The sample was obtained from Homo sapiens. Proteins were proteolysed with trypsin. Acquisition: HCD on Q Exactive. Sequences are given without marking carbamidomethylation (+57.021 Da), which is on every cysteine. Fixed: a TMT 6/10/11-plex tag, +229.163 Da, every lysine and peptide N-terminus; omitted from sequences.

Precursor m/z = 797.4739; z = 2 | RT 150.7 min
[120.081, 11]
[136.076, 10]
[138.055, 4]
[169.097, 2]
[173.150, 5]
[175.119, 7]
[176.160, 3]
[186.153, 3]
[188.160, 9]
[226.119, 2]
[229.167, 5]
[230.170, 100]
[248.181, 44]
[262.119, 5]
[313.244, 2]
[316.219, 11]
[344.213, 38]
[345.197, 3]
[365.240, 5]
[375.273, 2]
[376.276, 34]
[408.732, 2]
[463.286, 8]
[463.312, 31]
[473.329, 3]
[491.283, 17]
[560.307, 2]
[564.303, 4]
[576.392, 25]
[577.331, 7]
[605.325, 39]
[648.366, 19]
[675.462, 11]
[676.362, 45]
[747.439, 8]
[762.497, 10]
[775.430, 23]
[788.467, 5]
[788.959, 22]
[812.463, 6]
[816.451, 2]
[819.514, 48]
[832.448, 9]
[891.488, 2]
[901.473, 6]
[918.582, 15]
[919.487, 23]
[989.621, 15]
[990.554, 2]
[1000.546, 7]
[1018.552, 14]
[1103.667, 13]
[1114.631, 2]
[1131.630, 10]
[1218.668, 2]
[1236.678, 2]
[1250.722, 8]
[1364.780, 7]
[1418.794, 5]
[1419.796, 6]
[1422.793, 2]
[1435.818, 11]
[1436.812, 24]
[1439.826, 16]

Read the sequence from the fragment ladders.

The uncharged mass of the precursor at m/z 797.4739 (2+) is 1592.933 Da.

From the C-terminus, the y series, with water plus one proton (19.018) as its origin:
y1 376.276: +357.258 = K(+229.16)
y2 463.312: +87.036 = S
y3 576.392: +113.080 = L/I
y4 675.462: +99.070 = V
y5 762.497: +87.035 = S
y6 819.514: +57.017 = G
y7 918.582: +99.068 = V
y8 989.621: +71.039 = A
y9 1103.667: +114.046 = N
y10 1250.722: +147.055 = F
What is left from the last y ion to MH+: 343.22 = N with the terminal +229.16

Take a proton (1.007) as the start and read the b series from the N-terminus:
b1 344.213: +343.206 = N with the terminal +229.16
b2 491.283: +147.070 = F
b3 605.325: +114.042 = N
b4 676.362: +71.037 = A
b5 775.430: +99.068 = V
b6 832.448: +57.018 = G
b7 919.487: +87.039 = S
b8 1018.552: +99.065 = V
b9 1131.630: +113.078 = L/I
b10 1218.668: +87.038 = S
From the end of the b ladder to the whole peptide (MH+, less water): 357.26 = K(+229.16)

So the match is NFNAVGSVLSK, and its mass works out to 1592.929 Da. The steps do not tell L from I, so the letters chosen there are not shown by the ladders.

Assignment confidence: 99%
Assigned peaks:
120.08 F immonium
230.17 intact tag
262.12 int. FN
316.22 a1+
344.21 b1+
376.28 y1+
463.29 a2+
463.31 y2+
491.28 b2+
576.39 y3+
577.33 a3+
605.33 b3+
648.37 a4+
675.46 y4+
676.36 b4+
747.44 a5+
762.50 y5+
775.43 b5+
788.47 precursor-H2O++
788.96 precursor-NH3++
819.51 y6+
832.45 b6+
891.49 a7+
901.47 b7-H2O+
918.58 y7+
919.49 b7+
989.62 y8+
990.55 a8+
1000.55 b8-H2O+
1018.55 b8+
1103.67 y9+
1131.63 b9+
1218.67 b10+
1250.72 y10+